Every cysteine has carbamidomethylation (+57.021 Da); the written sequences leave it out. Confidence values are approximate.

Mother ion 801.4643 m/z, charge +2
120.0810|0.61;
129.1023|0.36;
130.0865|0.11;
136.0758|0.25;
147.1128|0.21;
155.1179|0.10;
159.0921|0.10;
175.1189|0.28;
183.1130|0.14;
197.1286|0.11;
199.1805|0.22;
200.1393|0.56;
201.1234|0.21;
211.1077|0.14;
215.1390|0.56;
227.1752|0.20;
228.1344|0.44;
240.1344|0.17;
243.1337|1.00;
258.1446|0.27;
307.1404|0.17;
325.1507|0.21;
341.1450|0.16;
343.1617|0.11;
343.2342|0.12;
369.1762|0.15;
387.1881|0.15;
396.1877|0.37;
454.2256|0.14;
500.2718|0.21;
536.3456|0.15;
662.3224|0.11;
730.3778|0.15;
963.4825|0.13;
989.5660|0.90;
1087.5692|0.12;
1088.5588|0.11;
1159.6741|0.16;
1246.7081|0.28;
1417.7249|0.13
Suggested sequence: LEISGLPENIYLLK, 0.99
Formula: C75H124N16O22 | Theoretical neutral mass: 1600.9076 Da | Error: +4.0 ppm | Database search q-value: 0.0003 | Neutral mass: 1600.914 Da
Ion assignments: 147.1128 = y1; 536.3456 = y4; 989.5660 = y8; 1159.6741 = y10; 1246.7081 = y11; 243.1337 = b2; 500.2718 = b5; 129.1023 = y1-H2O; 130.0865 = y1-NH3; 215.1390 = a2; 240.1344 = int(ISG-H2O); 258.1446 = int(ISG); 341.1450 = int(PEN); 387.1881 = int(EISG); 730.3778 = int(PENIYL); 136.0758 = Imm-Y

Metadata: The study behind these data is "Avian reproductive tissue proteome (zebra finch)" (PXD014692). The sample is from Taeniopygia guttata. The sample: run type: fraction series; extract: RIPA buffer protein extract, SDS-PAGE in-gel tryptic digest. The proteins were cleaved with trypsin. The spectra come from Q Exactive, and fragmentation was by HCD.